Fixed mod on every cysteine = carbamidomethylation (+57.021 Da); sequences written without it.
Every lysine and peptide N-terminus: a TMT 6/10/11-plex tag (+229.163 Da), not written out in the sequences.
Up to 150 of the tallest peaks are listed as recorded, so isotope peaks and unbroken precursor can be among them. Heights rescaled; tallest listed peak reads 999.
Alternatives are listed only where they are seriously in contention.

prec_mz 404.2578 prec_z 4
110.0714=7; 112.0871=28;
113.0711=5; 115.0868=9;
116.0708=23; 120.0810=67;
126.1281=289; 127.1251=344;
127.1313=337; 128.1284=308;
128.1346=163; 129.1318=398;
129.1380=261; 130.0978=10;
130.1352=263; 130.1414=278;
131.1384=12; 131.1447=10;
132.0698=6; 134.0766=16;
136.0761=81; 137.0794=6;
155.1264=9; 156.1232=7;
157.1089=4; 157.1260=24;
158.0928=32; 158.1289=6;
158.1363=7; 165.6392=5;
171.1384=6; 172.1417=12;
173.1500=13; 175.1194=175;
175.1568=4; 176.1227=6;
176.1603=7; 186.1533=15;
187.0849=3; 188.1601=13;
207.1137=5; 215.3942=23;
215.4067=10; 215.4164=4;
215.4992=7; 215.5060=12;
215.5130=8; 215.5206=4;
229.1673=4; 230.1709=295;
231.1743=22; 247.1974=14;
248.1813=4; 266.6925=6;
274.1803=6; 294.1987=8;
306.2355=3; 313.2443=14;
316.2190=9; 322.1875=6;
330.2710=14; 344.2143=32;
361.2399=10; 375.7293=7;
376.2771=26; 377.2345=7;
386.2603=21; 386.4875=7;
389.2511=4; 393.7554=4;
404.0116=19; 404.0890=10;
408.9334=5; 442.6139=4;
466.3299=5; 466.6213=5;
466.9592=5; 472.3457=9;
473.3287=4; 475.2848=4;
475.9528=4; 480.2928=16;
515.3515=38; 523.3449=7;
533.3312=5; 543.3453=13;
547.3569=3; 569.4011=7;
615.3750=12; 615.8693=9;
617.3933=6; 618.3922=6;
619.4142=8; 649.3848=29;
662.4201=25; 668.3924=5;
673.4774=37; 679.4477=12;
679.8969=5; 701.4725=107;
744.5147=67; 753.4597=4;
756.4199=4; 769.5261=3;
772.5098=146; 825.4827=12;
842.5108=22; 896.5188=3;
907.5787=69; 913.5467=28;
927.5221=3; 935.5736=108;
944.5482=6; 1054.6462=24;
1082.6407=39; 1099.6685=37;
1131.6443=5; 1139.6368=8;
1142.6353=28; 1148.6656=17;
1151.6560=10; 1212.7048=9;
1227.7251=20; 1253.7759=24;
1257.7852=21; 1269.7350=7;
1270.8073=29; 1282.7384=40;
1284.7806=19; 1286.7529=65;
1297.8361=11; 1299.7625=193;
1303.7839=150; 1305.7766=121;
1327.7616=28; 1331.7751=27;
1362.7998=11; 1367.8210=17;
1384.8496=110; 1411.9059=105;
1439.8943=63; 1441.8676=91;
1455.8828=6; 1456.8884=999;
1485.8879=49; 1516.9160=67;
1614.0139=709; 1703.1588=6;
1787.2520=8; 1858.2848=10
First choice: NKAYFKR
How sure: very high, 99%
PTMs: only the fixed ones; Calculated monoisotopic mass: 1613.0022 Da; Share of listed intensity explained: 64%; Taxon: Homo sapiens; Measured neutral mass: 1613.002 Da; Residues whose order the peaks leave open: none
Annotated peaks: y1 at 175.1194, y2++ at 266.6925, y3 at 679.4477, y4 at 842.5108, y5 at 913.5467, y6 at 1270.8073, b1 at 344.2143, b2 at 701.4725, b3 at 772.5098, b4 at 935.5736, b5 at 1082.6407, b6 at 1439.8943, y1-H2O at 157.1089, y1-NH3 at 158.0928, y2-NH3 at 515.3515, y3-NH3 at 662.4201, y4-NH3 at 825.4827, y5-NH3 at 896.5188, y6-NH3 at 1253.7759, a1 at 316.2190, a2 at 673.4774, a3 at 744.5147, a4 at 907.5787, a5 at 1054.6462, a6 at 1411.9059, parent at 1614.0139, imm(R-NH3) at 112.0871, imm(F) at 120.0810, imm(Y) at 136.0761, cleaved tag at 230.1709, reporter ion at 126.1281, reporter ion at 127.1251, reporter ion at 127.1313, reporter ion at 128.1284, reporter ion at 128.1346, reporter ion at 129.1318, reporter ion at 129.1380, reporter ion at 130.1352, reporter ion at 130.1414, reporter ion at 131.1384, reporter ion at 131.1447, imm(Y) isotope at 137.0794, y1 isotope at 176.1227, cleaved tag isotope at 231.1743

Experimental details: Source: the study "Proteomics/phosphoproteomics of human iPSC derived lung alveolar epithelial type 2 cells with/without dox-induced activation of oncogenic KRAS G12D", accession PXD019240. The sample comes from Homo sapiens. Human iPSC-derived alveolar epithelial type 2 cells (iAEC2s) engineered with a doxycycline-inducible oncogenic KRAS G12D cassette were used to model the earliest events of lung adenocarcinoma initiation. Dox-exposed and vehicle-exposed cells were compared by TMT-labelled deep proteomics and phosphoproteomics; all eight samples were pooled in one TMT set, so every run holds both conditions. Experimental condition: strain: iPSC line with NKX2-1 GFP and SFTPC tdTomato reporters; material: iPSC-derived alveolar epithelial type 2 cells; genotype: doxycycline-inducible KRAS G12D in AAVS1; extract: whole proteome; tmt mix: doxycycline vs vehicle. Digestion was done with trypsin. Instrument used: Q Exactive HF-X. These are deconvoluted peaks, so an ion of higher charge, the precursor included, can appear at its 1+ m/z.